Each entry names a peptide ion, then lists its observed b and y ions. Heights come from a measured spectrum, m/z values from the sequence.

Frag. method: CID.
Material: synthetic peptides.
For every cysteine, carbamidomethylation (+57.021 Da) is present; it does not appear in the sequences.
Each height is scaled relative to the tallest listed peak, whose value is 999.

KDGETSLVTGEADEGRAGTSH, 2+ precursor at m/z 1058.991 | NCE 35
MZ 401.178 INT 50 y4
MZ 430.193 INT 40 b4
MZ 472.215 INT 30 y5
MZ 531.241 INT 60 b5
MZ 618.273 INT 60 b6
MZ 628.316 INT 40 y6
MZ 644.282 INT 20 y13++
MZ 685.338 INT 350 y7
MZ 693.816 INT 10 y14++
MZ 716.826 INT 30 b14++
MZ 731.357 INT 160 b7
MZ 793.874 INT 80 y16++
MZ 814.380 INT 879 y8
MZ 823.387 INT 20 b16++
MZ 830.425 INT 340 b8
MZ 844.398 INT 120 y17++
MZ 858.905 INT 20 b17++
MZ 887.416 INT 50 b18++
MZ 908.919 INT 20 y18++
MZ 929.407 INT 180 y9
MZ 931.473 INT 180 b9
MZ 937.430 INT 899 y19++
MZ 937.940 INT 80 b19++
MZ 981.456 INT 320 b20++
MZ 988.495 INT 40 b10
MZ 994.943 INT 250 y20++
MZ 1000.444 INT 400 y10
MZ 1117.537 INT 190 b11
MZ 1129.487 INT 100 y11
MZ 1186.508 INT 559 y12
MZ 1188.574 INT 100 b12
MZ 1287.556 INT 999 y13
MZ 1303.601 INT 649 b13
MZ 1386.624 INT 420 y14
MZ 1432.644 INT 150 b14
MZ 1489.665 INT 10 b15
MZ 1499.708 INT 100 y15
MZ 1586.740 INT 110 y16
MZ 1645.766 INT 50 b16
MZ 1687.788 INT 80 y17
MZ 1716.803 INT 40 b17
MZ 1873.852 INT 20 y19
MZ 1874.873 INT 30 b19
MZ 1961.905 INT 10 b20

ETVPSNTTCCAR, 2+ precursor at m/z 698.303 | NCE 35
MZ 330.166 INT 20 b3
MZ 406.187 INT 20 y3
MZ 533.724 INT 999 y9++
MZ 566.217 INT 40 y4
MZ 583.258 INT 170 y10++
MZ 667.265 INT 60 y5
MZ 768.313 INT 40 y6
MZ 882.356 INT 30 y7
MZ 969.388 INT 20 y8
MZ 1066.440 INT 390 y9
MZ 1165.509 INT 10 y10

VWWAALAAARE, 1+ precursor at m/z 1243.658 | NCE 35
MZ 375.199 INT 20 y3
MZ 446.236 INT 20 y4
MZ 472.234 INT 110 b3
MZ 517.273 INT 50 y5
MZ 543.271 INT 70 b4
MZ 614.309 INT 210 b5
MZ 630.357 INT 80 y6
MZ 701.394 INT 160 y7
MZ 727.393 INT 250 b6
MZ 772.431 INT 120 y8
MZ 798.430 INT 330 b7
MZ 869.467 INT 330 b8
MZ 940.504 INT 140 b9
MZ 958.510 INT 130 y9
MZ 1096.605 INT 999 b10
MZ 1144.590 INT 90 y10